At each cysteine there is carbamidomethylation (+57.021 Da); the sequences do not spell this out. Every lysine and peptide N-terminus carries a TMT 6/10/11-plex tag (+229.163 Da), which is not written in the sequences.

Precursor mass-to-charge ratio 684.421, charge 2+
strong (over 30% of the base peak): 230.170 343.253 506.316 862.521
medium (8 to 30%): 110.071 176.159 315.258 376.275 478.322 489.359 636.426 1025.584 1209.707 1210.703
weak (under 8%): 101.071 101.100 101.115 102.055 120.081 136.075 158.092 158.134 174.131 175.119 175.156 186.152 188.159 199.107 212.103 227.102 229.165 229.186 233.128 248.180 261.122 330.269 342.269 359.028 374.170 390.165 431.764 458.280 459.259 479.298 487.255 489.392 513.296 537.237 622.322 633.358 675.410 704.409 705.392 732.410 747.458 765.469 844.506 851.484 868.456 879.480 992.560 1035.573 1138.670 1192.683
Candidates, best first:
* LYPEFIK, probability 0.99
Mods: only the fixed ones
Elemental formula: C62[13C]8H108N10[15N]2O15
Calculated mass: 1366.8266 Da
From protein: Uncharacterized protein (NEMVEDRAFT_v1g84158, A7RKA6)
Protein's organism: Nematostella vectensis
Order not fixed by the main ion series: none
Matched peaks: y1 at 376.275, y2 at 489.359, y3 at 636.426, y4 at 765.469, y5 at 862.521, y5++ at 431.764, y6 at 1025.584, y6++ at 513.296, b1 at 343.253, b2 at 506.316, b4 at 732.410, b5 at 879.480, b6 at 992.560, y4-H2O at 747.458, y5-H2O at 844.506, a1 at 315.258, a2 at 478.322, a5 at 851.484, precursor-H2O++ at 675.410, internal PE-CO at 199.107, internal PE at 227.102, internal YP-CO at 233.128, internal YP at 261.122, internal PEF at 374.170, internal YPE at 390.165, internal PEFI at 487.255, internal YPEF at 537.237, immonium E at 102.055, immonium F at 120.081, immonium Y at 136.075, tag ion at 230.170

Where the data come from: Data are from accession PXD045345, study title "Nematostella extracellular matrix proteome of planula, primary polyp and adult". The biological material was derived from Nematostella vectensis. Sample details: material: decellularized mesoglea (extracellular matrix). Peptides were produced with trypsin as the protease. Analysis was carried out on Q Exactive.